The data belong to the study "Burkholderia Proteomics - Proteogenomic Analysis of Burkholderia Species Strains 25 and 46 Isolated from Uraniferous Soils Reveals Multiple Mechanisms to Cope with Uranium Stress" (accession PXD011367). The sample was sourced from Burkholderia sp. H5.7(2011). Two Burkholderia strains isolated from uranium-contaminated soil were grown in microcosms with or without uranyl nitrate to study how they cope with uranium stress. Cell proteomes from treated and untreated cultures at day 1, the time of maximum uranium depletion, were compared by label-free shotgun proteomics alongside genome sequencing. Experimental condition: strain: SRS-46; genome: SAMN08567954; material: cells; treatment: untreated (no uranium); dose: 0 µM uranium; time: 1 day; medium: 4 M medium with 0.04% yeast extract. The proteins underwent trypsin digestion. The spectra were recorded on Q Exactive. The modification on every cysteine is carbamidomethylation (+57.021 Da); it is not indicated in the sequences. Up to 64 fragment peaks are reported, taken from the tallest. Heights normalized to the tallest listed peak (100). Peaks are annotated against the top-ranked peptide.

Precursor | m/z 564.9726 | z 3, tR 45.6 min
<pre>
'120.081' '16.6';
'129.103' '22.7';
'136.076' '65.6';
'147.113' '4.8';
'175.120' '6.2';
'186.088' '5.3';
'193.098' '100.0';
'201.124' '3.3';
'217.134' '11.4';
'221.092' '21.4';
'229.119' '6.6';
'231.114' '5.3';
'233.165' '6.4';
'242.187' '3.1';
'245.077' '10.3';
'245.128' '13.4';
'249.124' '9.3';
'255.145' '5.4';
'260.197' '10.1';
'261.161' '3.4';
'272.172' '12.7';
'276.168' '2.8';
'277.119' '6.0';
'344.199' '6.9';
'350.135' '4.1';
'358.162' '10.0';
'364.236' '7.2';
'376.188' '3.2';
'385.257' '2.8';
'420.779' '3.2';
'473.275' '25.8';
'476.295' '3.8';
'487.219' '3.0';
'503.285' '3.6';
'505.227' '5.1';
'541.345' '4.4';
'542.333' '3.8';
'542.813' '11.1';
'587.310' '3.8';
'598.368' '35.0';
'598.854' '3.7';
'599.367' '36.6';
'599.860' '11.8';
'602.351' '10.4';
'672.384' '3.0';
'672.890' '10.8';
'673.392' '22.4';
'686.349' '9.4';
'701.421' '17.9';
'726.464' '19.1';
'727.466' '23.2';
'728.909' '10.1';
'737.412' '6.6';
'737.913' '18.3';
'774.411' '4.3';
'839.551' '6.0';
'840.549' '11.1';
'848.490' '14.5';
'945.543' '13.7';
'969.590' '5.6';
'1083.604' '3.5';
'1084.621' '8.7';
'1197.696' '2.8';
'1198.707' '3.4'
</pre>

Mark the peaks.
{"175.120": "y1", "272.172": "y2", "385.257": "y3", "541.345": "y5", "598.368": "y6", "726.464": "y7", "839.551": "y8", "598.854": "y11++", "672.384": "y12++", "221.092": "b2", "350.135": "b3", "255.145": "y2-NH3", "193.098": "a2", "201.124": "LD-CO internal", "229.119": "LD internal", "233.165": "FL-CO internal", "242.187": "IK internal", "245.077": "DE internal", "249.124": "EF-CO internal", "261.161": "FL internal", "277.119": "EF internal", "358.162": "LDE internal", "376.188": "FLD internal", "505.227": "EFLD internal", "120.081": "imm. F", "136.076": "imm. Y"}

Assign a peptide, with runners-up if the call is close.
GYEFLDEIKGGVIPR
Probability correct: 99%

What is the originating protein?
Elongation factor G (fusA, A0AAW3N1Z5, Burkholderia ubonensis), residues 528 to 542; it is shared, with other genes numbering 1.